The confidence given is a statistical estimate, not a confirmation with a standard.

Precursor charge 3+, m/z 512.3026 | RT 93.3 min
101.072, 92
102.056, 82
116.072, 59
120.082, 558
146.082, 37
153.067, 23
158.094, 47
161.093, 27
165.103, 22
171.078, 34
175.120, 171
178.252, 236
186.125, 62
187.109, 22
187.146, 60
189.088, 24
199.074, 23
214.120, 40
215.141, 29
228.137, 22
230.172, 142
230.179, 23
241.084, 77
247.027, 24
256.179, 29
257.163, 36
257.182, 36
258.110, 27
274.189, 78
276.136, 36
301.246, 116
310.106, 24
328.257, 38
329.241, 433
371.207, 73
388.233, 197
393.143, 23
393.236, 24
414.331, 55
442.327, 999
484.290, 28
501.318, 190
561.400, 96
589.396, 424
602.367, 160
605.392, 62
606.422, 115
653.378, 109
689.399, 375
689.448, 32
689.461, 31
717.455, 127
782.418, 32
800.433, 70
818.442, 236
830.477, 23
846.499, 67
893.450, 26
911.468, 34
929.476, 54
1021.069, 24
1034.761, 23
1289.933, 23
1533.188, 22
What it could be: {"(+229.16)-VLFQESTLNVR": 0.99}
Modified residues: a TMT 6/10/11-plex tag on the N-terminus
Chemical formula: C66[13C]4H116N17[15N]O20
Mass error: +9.2 ppm
Backbone bonds with an ion: 10 of 10
Protein: Cytoplasmic chaperone TorD family protein (Dhaf_4691, B8FXT7)
Position in protein: 112-122
Protein's organism: Desulfitobacterium hafniense
Measured neutral mass: 1533.886 Da
Fragment annotation: 101.072 (Q immonium), 102.056 (E immonium), 120.082 (F immonium), 158.094 (y1-17), 161.093 (int(ST-28)), 171.078 (int(ST-18)), 175.120 (y1), 186.125 (int(NV-28)), 187.146 (int(TL-28)), 189.088 (int(ST)), 214.120 (int(NV)), 215.141 (int(TL)), 228.137 (int(LN)), 230.172 (whole tag), 256.179 (y2-18), 257.163 (y2-17), 258.110 (int(QE)), 274.189 (y2), 276.136 (int(FQ)), 301.246 (a1), 329.241 (b1), 371.207 (y3-17), 388.233 (y3), 414.331 (a2), 442.327 (b2), 484.290 (y4-17), 501.318 (y4), 561.400 (a3), 589.396 (b3), 602.367 (y5), 689.399 (y6), 689.461 (a4), 717.455 (b4), 800.433 (y7-18), 818.442 (y7), 846.499 (b5), 929.476 (y8-17)

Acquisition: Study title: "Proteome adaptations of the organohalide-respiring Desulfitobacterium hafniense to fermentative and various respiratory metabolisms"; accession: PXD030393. This sample is of Desulfitobacterium hafniense DCB-2 origin. The sample: strain: DCB-2; material: cells; extract: OFF-Gel peptide fraction; fraction: 08. The sample was digested using trypsin. Instrument used: Orbitrap Fusion Lumos. Fragmentation used: HCD.